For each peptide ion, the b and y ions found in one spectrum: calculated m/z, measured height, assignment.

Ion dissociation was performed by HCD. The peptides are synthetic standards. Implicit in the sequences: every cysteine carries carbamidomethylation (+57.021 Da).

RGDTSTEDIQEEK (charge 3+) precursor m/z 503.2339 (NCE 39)
147.113 [330](y1) 203.103 [130](y3^2) 214.130 [120](b2)
276.155 [330](y2) 329.157 [999](b3) 405.198 [280](y3)
430.204 [599](b4) 517.237 [619](b5) 533.257 [360](y4)
618.284 [320](b6) 646.341 [300](y5) 747.327 [150](b7)
761.368 [430](y6) 862.354 [549](b8) 890.410 [120](y7)
975.438 [10](b9) 991.458 [30](y8)

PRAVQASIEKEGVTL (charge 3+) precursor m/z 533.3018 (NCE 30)
132.102 [729](y1) 212.637 [30](b4^2) 233.150 [999](y2)
254.161 [70](b2) 276.666 [529](b5^2) 312.185 [240](b6^2)
325.198 [40](b3) 355.701 [320](b7^2) 389.239 [100](y4)
412.243 [20](b8^2) 424.267 [320](b4) 444.755 [80](y8^2)
476.764 [50](b9^2) 518.282 [40](y5) 540.812 [60](b10^2)
552.325 [500](b5) 605.333 [140](b11^2) 623.362 [619](b6)
633.844 [430](b12^2) 646.377 [320](y6) 683.378 [689](b13^2)
710.394 [559](b7) 733.902 [370](b14^2) 775.420 [779](y7)
823.478 [320](b8) 888.504 [320](y8) 952.521 [420](b9)
975.536 [160](y9) 1046.573 [80](y10) 1080.616 [40](b10)
1209.659 [10](b11)

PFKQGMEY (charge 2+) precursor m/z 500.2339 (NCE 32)
182.081 [999](y1) 245.128 [270](b2) 279.655 [20](b5^2)
311.124 [70](y2) 345.176 [40](b6^2) 373.223 [190](b3)
409.697 [180](b7^2) 442.164 [40](y3) 501.282 [230](b4)
558.303 [80](b5) 627.244 [130](y5) 689.344 [220](b6)
755.339 [649](y6) 818.387 [160](b7) 902.408 [589](y7)